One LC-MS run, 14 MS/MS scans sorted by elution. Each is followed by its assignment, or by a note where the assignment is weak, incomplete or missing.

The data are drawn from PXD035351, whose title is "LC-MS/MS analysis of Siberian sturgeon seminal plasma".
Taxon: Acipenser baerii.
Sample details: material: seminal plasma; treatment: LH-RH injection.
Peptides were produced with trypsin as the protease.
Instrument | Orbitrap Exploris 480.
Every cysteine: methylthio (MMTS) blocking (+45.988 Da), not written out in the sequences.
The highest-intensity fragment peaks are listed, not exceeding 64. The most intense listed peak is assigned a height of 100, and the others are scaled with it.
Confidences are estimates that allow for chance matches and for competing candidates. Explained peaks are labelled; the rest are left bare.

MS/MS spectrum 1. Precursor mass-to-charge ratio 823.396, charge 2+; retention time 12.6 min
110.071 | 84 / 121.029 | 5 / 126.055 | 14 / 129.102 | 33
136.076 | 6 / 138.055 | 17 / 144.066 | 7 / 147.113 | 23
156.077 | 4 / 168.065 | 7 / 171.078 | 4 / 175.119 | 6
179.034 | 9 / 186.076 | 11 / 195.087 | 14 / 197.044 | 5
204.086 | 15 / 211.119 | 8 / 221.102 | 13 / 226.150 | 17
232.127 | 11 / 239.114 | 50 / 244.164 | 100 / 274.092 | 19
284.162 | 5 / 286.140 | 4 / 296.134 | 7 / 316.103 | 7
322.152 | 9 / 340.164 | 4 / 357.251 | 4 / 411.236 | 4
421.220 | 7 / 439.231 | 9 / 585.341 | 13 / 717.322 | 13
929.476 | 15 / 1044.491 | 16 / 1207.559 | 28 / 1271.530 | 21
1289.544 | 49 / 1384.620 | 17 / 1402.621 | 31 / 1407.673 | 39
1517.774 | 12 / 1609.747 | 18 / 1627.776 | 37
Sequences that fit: unassigned

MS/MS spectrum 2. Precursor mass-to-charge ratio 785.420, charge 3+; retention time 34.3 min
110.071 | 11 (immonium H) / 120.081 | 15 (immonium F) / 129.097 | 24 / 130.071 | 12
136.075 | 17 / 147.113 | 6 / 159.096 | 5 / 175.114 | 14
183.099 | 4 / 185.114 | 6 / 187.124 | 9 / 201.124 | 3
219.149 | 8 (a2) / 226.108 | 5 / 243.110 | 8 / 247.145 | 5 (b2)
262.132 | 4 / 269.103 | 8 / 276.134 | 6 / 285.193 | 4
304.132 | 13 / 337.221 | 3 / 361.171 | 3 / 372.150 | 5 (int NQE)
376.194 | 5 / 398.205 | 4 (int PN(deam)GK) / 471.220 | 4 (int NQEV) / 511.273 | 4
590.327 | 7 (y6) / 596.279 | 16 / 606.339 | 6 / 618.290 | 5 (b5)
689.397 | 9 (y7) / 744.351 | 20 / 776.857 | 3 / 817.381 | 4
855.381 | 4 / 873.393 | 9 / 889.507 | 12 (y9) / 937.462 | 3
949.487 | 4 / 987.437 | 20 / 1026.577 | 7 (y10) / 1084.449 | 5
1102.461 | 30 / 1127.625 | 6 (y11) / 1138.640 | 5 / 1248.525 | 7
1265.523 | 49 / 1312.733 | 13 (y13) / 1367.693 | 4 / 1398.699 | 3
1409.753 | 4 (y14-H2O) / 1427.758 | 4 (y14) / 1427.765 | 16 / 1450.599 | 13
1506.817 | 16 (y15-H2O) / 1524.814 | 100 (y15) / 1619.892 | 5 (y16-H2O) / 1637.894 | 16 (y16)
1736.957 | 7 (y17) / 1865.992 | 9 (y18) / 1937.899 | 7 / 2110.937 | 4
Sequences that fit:
1. VFNQEVLPN(deam)GKTHSIVGTAVSR - 0.98

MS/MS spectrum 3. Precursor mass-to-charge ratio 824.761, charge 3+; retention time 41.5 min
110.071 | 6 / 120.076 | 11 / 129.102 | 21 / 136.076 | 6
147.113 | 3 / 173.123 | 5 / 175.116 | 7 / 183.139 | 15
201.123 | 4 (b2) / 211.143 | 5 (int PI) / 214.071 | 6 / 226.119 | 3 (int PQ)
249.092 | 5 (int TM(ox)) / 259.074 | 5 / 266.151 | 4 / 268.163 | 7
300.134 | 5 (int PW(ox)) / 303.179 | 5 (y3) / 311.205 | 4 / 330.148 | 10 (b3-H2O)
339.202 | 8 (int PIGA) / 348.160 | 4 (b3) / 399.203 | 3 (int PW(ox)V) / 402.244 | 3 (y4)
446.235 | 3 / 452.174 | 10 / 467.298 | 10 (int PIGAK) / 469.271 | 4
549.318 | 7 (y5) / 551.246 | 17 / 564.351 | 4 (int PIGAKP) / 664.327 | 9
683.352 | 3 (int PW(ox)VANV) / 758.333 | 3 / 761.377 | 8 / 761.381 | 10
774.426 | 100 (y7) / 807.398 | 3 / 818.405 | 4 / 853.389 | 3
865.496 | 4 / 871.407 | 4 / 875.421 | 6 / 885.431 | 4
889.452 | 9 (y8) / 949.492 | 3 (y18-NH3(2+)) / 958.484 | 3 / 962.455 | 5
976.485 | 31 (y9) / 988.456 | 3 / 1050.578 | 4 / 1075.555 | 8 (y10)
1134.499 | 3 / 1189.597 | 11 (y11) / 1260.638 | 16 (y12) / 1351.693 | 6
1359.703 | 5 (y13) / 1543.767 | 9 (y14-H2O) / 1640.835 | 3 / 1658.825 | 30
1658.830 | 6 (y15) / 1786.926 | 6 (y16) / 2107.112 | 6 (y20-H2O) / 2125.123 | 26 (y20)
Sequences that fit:
1. VTM(ox)PIGAKPW(ox)VANVSDPQFVAGR - 0.60
2. VTM(ox)PIGAKP(ox)WVANVSDPQFVAGR - 0.10
The peaks do not settle the modification site.

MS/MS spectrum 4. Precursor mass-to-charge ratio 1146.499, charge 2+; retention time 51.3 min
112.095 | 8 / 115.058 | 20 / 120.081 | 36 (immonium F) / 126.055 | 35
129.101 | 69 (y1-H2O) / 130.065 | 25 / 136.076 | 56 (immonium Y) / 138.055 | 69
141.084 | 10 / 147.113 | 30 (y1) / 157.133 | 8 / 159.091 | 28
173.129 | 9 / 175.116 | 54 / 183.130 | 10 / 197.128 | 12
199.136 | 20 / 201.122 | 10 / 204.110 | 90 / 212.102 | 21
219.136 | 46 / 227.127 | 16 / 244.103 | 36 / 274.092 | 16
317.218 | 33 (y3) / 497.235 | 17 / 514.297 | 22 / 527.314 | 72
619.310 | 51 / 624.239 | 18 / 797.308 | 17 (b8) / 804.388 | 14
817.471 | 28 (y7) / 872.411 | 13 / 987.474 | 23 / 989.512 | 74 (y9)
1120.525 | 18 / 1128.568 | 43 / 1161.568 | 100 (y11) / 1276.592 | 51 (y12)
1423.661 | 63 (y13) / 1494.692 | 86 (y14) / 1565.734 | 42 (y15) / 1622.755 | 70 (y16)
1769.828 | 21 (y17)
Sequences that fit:
1. GGEYDFGAAFDGDGDRNMVLGK with an M+1 precursor - 0.99

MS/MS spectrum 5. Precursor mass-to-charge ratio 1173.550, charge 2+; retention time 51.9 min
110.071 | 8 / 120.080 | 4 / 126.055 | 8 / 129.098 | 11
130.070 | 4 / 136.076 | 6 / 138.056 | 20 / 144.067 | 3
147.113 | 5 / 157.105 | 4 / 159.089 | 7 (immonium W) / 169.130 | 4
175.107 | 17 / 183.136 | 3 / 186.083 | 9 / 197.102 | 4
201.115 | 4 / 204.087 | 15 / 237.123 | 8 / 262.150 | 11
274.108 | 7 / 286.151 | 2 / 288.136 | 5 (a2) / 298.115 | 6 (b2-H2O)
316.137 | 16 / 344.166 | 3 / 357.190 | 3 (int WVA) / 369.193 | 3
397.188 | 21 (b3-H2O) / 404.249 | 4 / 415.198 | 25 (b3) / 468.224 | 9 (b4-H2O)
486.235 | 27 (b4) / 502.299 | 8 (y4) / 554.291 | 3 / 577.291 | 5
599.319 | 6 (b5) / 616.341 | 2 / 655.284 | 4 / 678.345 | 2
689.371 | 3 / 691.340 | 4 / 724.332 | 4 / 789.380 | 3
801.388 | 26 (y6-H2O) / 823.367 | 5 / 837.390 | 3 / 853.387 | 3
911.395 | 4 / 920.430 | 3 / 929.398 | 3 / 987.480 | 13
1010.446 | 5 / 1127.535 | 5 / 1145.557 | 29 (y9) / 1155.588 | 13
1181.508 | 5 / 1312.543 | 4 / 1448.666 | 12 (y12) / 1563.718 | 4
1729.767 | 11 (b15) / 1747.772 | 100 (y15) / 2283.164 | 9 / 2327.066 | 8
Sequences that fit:
1. EWVAIPSDSSEPQTW(ox)DEVVR - 0.25
2. EWVAIPSDSSEP(ox)QTWDEVVR - 0.05
The peaks do not settle the modification site.

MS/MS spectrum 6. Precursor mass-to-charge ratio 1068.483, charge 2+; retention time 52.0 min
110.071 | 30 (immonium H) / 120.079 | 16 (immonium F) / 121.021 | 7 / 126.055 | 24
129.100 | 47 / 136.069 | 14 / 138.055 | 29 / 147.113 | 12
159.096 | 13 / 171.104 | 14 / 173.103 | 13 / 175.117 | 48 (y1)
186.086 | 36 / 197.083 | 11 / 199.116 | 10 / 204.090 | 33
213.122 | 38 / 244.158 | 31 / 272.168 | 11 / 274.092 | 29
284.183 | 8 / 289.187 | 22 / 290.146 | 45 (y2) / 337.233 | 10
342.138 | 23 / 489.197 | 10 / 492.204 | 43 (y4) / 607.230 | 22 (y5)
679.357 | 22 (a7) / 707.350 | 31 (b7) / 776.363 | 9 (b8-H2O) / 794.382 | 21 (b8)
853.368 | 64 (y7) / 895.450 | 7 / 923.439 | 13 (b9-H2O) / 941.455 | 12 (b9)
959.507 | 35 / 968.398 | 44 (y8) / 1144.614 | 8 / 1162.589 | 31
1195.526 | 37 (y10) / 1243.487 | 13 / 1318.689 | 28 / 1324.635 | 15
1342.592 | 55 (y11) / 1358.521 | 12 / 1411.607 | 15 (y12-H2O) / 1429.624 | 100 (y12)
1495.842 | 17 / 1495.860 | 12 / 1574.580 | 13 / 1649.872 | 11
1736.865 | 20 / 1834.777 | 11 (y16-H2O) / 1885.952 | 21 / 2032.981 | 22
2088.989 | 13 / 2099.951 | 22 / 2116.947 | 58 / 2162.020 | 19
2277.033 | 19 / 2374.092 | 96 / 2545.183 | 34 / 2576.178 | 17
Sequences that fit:
1. GILNN(deam)GHSFQVDFVDSDDR - 0.85
2. GILN(deam)NGHSFQVDFVDSDDR - 0.10
The peaks do not settle the modification site.

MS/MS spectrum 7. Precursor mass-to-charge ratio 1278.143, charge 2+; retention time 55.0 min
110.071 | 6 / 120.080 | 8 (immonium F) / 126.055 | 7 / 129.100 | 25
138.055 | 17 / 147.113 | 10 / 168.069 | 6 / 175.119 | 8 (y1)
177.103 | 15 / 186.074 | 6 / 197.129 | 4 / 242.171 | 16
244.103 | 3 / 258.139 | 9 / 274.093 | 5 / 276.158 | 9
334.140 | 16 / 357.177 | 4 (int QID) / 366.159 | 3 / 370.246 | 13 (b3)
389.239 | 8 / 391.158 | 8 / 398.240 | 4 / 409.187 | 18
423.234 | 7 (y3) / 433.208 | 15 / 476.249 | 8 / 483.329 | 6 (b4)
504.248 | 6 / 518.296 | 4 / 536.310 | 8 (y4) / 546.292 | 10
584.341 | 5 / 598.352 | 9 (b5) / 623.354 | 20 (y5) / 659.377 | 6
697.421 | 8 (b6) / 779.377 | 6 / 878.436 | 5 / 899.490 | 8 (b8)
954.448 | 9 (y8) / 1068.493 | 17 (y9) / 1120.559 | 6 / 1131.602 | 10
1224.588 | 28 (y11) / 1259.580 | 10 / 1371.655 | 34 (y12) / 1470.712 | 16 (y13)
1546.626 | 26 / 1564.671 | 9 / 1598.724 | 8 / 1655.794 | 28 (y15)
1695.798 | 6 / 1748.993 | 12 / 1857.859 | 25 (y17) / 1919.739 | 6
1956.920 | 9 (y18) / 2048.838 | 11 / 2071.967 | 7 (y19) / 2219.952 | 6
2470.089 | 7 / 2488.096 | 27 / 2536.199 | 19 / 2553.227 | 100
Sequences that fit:
1. LKQIDVSN(deam)GQVFGVNSEDSIFTR with an M+1 precursor - 0.90

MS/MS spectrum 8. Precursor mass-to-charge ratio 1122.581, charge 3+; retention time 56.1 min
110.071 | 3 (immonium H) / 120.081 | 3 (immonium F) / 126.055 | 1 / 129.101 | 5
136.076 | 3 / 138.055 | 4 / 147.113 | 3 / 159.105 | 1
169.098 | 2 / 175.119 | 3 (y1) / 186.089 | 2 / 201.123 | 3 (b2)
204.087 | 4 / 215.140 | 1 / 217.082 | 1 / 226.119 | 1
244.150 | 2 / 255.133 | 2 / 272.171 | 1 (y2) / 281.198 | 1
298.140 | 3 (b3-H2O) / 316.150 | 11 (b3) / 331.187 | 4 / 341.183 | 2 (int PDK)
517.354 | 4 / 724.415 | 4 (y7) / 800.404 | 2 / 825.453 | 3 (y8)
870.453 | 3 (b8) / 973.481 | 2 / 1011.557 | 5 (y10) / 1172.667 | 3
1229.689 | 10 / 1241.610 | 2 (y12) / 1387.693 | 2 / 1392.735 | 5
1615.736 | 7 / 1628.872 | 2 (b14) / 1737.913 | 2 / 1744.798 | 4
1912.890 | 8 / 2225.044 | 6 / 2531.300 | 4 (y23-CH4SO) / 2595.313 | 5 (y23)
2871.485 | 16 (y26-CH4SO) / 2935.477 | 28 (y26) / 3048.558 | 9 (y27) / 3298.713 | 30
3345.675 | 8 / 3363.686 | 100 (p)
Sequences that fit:
1. SLDLPDKTLQFVRDHPLM(ox)DDSVTPIGGQPR with an M+2 precursor - 0.80
2. SLDLPDKTLQFVRDHP(ox)LMDDSVTPIGGQPR with an M+2 precursor - 0.05
The peaks do not settle the modification site.

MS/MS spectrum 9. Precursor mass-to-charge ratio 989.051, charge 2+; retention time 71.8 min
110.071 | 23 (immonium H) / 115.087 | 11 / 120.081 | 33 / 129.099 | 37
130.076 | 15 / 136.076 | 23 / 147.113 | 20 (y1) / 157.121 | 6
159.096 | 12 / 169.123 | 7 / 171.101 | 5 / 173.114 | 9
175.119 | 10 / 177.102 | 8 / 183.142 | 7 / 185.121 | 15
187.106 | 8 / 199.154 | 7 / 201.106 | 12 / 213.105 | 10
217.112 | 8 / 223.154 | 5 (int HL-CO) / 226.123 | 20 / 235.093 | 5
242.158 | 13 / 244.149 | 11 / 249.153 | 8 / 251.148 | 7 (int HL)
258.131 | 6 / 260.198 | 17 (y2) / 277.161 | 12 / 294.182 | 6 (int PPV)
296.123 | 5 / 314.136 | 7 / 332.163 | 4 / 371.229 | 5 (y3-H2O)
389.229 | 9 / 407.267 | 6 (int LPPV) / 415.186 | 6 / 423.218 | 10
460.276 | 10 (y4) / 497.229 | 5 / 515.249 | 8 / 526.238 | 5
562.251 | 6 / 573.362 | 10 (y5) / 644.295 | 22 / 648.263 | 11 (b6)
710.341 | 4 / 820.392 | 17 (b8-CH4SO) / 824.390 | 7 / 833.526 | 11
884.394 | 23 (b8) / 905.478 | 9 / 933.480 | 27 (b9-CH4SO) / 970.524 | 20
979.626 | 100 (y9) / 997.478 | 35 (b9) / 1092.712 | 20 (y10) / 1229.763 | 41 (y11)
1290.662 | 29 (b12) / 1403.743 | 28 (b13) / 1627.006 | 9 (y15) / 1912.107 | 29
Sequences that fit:
1. M(ox)SN(deam)GQLVHLPPVILAELK with an M+1 precursor - 0.90

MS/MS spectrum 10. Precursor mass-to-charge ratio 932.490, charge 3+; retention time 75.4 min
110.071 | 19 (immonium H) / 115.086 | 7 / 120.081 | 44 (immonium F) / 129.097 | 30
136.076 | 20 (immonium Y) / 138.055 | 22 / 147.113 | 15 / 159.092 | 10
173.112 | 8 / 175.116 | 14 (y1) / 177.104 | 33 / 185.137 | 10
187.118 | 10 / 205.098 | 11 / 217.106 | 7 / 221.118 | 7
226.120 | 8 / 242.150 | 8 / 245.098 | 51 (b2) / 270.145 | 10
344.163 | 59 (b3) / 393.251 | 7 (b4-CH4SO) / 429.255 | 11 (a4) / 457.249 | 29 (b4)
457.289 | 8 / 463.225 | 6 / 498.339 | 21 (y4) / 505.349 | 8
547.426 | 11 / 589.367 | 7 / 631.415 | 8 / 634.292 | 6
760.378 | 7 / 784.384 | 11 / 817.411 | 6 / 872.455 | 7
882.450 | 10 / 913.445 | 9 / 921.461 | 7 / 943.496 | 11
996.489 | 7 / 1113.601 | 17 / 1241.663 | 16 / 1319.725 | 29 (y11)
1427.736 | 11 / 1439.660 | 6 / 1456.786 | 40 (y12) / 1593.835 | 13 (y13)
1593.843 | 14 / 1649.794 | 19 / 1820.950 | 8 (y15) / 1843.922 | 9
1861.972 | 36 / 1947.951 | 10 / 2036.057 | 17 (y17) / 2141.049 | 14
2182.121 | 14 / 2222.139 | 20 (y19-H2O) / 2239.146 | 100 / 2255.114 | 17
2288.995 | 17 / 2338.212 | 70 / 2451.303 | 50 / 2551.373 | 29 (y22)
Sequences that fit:
1. (+26)-AM(ox)VLVGFSQNLHHSTYEELVPLIR - 0.40

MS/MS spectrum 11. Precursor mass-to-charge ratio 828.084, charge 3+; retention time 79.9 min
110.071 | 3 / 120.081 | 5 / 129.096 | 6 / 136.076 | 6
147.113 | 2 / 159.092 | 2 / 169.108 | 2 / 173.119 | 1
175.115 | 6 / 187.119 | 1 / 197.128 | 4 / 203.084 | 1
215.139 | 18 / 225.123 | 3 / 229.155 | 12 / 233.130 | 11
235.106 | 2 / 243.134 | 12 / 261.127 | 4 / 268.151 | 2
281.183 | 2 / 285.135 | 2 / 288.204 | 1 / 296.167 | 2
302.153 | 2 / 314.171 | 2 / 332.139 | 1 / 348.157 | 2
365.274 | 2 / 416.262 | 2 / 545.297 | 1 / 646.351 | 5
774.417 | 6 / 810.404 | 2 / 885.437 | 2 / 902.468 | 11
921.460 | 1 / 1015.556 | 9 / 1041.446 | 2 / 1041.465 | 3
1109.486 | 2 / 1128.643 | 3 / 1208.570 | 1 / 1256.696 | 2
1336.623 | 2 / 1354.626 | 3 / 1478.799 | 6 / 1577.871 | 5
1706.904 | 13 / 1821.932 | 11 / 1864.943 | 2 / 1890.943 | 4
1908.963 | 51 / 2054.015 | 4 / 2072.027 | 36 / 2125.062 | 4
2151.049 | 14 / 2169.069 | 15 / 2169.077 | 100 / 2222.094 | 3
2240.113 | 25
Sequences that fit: none found

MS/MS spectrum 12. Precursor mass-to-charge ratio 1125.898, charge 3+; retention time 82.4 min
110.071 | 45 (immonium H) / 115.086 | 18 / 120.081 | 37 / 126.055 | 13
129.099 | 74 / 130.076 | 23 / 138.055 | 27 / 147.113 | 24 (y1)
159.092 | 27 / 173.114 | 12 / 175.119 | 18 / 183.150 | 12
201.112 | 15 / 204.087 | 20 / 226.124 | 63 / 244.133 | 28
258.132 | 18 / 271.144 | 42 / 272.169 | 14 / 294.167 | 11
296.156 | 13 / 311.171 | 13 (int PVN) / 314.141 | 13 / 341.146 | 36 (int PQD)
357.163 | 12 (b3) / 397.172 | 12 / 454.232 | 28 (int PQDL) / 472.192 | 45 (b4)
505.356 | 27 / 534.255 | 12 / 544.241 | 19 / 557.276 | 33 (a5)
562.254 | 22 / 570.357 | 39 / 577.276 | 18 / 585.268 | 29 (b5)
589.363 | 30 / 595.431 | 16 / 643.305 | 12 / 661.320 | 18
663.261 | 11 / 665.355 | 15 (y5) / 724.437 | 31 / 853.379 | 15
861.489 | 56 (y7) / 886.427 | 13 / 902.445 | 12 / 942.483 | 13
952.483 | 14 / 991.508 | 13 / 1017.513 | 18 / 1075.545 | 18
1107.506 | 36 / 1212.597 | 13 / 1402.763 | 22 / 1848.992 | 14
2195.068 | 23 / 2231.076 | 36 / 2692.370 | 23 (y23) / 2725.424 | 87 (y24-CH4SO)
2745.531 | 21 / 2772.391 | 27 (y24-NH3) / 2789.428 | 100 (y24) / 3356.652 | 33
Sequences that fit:
1. MPQDLPSALEM(ox)LYADHNEISKLPVNYLQK with an M+2 precursor - 0.80

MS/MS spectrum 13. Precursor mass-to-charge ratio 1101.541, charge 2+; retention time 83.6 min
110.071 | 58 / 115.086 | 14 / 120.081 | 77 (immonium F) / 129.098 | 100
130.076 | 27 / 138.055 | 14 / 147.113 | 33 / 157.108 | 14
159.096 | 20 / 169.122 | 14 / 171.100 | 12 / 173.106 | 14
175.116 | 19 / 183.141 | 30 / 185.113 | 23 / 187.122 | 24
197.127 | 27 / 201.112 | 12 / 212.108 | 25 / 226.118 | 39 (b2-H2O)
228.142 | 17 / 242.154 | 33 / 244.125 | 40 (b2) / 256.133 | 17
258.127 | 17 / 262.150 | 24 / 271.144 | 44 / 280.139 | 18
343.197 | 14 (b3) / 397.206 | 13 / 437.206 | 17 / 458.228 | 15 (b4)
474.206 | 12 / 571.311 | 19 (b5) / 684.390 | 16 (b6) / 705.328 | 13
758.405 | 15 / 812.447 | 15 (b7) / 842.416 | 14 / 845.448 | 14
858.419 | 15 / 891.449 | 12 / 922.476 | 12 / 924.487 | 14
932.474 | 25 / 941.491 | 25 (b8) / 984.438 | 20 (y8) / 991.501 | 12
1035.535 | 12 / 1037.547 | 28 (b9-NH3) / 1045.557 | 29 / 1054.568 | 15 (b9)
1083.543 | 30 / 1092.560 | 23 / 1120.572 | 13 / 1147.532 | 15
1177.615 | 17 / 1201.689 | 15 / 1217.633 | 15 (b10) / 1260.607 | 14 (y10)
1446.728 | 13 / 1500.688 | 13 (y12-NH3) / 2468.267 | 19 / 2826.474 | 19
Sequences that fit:
1. N(deam)KVDLIQELYKEDQGFFN with an M+1 precursor - 0.90

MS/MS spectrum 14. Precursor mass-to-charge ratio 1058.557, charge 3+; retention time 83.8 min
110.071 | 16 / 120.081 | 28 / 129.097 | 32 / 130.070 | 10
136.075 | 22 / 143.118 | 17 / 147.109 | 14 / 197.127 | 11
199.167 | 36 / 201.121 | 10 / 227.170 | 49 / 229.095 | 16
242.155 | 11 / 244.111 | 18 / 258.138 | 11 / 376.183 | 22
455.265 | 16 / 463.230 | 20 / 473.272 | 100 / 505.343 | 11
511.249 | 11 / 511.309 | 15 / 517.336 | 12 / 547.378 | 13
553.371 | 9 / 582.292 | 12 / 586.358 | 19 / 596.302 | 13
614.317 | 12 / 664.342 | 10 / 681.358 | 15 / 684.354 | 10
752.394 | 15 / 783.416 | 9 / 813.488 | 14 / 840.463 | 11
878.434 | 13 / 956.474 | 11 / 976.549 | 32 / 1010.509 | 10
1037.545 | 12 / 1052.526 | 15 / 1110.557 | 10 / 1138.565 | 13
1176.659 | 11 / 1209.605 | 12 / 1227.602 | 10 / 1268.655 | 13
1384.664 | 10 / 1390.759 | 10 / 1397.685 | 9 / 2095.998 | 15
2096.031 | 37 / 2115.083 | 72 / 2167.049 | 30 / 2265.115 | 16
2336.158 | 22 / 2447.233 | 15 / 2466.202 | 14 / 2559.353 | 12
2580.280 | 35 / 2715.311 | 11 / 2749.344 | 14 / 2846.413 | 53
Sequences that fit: no reliable match